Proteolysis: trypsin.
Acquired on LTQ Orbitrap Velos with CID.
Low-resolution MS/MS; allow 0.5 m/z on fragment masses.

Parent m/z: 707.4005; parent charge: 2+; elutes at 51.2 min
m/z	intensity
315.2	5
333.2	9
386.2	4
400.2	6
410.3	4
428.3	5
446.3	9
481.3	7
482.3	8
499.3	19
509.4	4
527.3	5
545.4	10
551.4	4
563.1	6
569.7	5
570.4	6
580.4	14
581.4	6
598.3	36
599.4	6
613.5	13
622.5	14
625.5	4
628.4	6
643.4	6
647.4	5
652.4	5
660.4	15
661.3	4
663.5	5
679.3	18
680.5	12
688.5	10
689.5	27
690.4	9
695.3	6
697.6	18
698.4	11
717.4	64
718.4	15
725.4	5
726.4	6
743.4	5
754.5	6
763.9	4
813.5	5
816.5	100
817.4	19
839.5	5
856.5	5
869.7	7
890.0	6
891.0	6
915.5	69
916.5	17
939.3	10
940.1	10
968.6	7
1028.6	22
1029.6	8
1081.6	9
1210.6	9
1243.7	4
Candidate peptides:
  VASQLVVGDVIEGK (99%)
Elemental formula: C62H108N16O21 | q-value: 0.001 | Precursor neutral mass: 1412.786 Da | Residues the ladder does not order: V1-A2, S3-Q4, G13-K14
Ion assignments: y_3 333.2, y_4 446.3, y_5 545.4, y_6 660.4, y_7 717.4, y_8 816.5, y_9 915.5, y_10 1028.6, y_12 1243.7, y_12²⁺ 622.5, b_4 386.2, b_5 499.3, b_6 598.3, b_7 697.6, b_8 754.5, b_10 968.6, b_11 1081.6, b_12 1210.6, y_3-H2O 315.2, y_4-H2O 428.3, y_5-H2O 527.3, y_6-NH3 643.4, y_12-H2O²⁺ 613.5, b_5-H2O 481.3, b_5-NH3 482.3, b_6-H2O 580.4, b_7-H2O 679.3, a_6 570.4, a_8 726.4, b_6 iso1 599.4, y_6 iso1 661.3, y_7 iso1 718.4, y_8 iso1 817.4, y_9 iso1 916.5, y_10 iso1 1029.6